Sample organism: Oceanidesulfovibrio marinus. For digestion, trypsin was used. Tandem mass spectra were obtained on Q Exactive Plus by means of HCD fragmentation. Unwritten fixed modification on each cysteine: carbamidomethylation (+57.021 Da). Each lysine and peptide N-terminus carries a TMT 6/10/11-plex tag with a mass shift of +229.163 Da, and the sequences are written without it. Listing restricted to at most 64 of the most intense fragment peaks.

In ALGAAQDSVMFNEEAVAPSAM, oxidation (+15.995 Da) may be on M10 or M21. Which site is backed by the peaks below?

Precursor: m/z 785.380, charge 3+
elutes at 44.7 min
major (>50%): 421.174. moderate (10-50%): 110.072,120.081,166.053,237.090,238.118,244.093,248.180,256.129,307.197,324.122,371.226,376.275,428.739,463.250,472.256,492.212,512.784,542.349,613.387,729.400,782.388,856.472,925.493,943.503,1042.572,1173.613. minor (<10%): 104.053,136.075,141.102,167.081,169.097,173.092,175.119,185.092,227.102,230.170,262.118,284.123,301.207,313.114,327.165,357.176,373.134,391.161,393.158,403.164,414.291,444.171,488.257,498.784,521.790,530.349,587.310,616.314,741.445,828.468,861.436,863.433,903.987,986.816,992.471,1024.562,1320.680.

Take y(1) at 166.053, y(4) at 421.174 and y(5) at 492.212: this evidence fits M21 and not M10. Site assignment: M21 (ALGAAQDSVMFNEEAVAPSAM(ox)).

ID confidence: confident, 99%
Ion assignments:
M immonium: 104.053
F immonium: 120.081
internal AP-CO: 141.102
y(1): 166.053
internal PS-H2O: 167.081
internal AP: 169.097
y(2)-CH4SO: 173.092
internal PS: 185.092
cleaved tag: 230.170
y(2): 237.090
internal APS-H2O: 238.118
internal QD: 244.093
internal APS: 256.129
internal FN: 262.118
b(1): 301.207
y(3): 324.122
internal APSA: 327.165
y(4)-CH4SO: 357.176
internal NEE: 373.134
internal FNE: 391.161
internal MFN: 393.158
y(4)-H2O: 403.164
b(2): 414.291
y(4): 421.174
internal NEEA: 444.171
y(5): 492.212
b(4): 542.349
b(5): 613.387
b(6): 741.445
b(7): 856.472
b(8)-H2O: 925.493
b(8): 943.503
b(9)-H2O: 1024.562
b(9): 1042.572
b(10): 1173.613
b(11): 1320.680